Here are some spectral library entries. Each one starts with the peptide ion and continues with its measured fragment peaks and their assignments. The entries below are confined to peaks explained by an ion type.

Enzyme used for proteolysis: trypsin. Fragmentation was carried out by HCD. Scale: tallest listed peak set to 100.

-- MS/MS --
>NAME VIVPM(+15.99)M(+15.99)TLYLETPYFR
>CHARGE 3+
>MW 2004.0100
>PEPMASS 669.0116
120.080=27 immonium F,
136.075=100 immonium Y,
185.165=64 a2,
213.160=92 b2,
243.131=27 y3^2,
249.160=29 int LY-CO,
277.155=20 int LY,
291.656=37 y4^2,
312.228=30 b3,
342.173=19 y5^2,
406.194=20 int YLE,
454.237=25 y7-H2O^2,
485.249=16 y3,
493.179=23 int PM(+15.99)M(+15.99)T,
536.268=17 y8-NH3^2,
582.300=63 y4,
683.346=25 y5,
769.325=17 int PM(+15.99)M(+15.99)TLY,
794.381=16 y6-H2O,
804.401=27 b7,
812.391=76 y6,
838.389=17 y13-H2O^2,
847.402=26 y13^2,
917.470=23 b8,
925.473=33 y7,
1080.550=29 b9,
1088.537=33 y8
Assignment confidence: very high, 99%

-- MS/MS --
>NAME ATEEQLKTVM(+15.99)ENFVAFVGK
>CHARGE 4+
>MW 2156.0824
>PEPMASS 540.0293
102.054=16 immonium E,
120.081=97 immonium F,
129.102=39 y1-H2O,
145.096=19 a2,
147.112=16 y1,
173.090=21 b2,
204.136=27 y2,
219.112=14 int AF,
303.202=22 y3,
318.183=13 int FVA,
450.267=21 y4,
491.771=11 b9-H2O^2,
521.307=100 y5,
559.238=10 b5,
574.296=10 b10^2,
620.377=27 y6,
695.836=22 b12^2,
760.351=12 b13-H2O^2,
767.447=12 y7,
769.356=16 b13^2
Assignment confidence: very high, 99%